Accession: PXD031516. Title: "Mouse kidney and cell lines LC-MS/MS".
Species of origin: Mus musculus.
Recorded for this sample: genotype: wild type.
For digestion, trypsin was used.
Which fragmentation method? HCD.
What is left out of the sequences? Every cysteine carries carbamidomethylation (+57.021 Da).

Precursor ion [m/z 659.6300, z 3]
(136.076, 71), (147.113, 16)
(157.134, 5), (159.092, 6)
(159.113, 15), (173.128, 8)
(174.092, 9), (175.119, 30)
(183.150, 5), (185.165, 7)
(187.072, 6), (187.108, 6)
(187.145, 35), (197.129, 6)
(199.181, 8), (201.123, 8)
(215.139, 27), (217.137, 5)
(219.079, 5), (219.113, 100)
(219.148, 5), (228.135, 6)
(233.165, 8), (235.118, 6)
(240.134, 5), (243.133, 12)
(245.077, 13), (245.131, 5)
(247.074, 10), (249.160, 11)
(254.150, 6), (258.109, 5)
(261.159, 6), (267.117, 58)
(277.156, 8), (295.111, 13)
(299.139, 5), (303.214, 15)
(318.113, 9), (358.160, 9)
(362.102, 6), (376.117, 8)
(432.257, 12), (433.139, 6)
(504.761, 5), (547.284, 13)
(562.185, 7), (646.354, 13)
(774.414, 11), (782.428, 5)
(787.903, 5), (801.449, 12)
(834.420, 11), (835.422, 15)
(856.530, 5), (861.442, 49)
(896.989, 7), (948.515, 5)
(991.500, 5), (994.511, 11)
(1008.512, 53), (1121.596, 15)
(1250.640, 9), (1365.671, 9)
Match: YMADMDELFSQVDEKR, very high
Mods: none
Elemental formula: C84H129N21O30S2
Monoisotopic mass: 1975.8656 Da
Explained intensity: 57%
Bond coverage: 12 of 15
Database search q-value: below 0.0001
From protein: E3 ubiquitin-protein ligase CHIP (Stub1, Q9WUD1)
Residues: 208-223
Observed mass: 1975.868 Da
Stretches of unproven order: Y1-M2, A3-M5
Explained peaks:
ion	m/z
y1	175.119
y2	303.214
y3	432.257
y4	547.284
y5	646.354
y6	774.414
y7	861.442
y8	1008.512
y8^2	504.761
y9	1121.596
y10	1250.640
y11	1365.671
b2	295.111
a2	267.117
int AD	187.072
int EL-28	215.139
int DM-28	219.079
int QV	228.135
int LF-28	233.165
int EL	243.133
int DE	245.077
int DM	247.074
int LF	261.159
int MAD	318.113
int DEL	358.160
int DMD	362.102
int MDE	376.117
int ADMD	433.139
Imm-Y	136.076